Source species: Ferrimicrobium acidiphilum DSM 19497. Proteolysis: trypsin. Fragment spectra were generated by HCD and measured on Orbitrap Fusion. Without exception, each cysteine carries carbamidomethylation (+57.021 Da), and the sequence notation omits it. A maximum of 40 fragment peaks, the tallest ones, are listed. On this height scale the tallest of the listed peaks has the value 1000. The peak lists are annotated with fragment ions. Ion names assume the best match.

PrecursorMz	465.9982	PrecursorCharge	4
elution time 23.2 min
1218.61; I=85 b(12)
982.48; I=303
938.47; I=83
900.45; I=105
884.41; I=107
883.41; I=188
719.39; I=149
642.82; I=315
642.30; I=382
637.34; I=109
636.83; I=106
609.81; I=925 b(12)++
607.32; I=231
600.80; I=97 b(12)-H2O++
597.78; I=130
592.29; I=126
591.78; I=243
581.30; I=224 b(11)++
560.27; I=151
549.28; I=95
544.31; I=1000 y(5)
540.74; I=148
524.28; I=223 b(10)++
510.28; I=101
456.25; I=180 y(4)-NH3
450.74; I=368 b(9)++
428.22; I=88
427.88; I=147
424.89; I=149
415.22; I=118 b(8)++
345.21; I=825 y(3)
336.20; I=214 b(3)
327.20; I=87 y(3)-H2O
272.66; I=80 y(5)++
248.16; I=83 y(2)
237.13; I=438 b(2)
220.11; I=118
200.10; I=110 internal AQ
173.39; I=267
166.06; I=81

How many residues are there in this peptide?
Peptide length = 18 residues.

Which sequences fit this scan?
{"VHVLADHGAFNGVAQPTK": 0.99}

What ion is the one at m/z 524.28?
m/z 524.28 is b(10)++: the first 10 residues (VHVLADHGAF), charge 2+.

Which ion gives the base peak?
m/z 544.31 is identified as y(5), representing the last 5 residues (AQPTK), charge 1+.

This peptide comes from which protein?
Carbon monoxide dehydrogenase large chain (cutL2, A0A0D8FV27), residues 324 to 341.

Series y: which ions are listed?
y2, y3 and y5.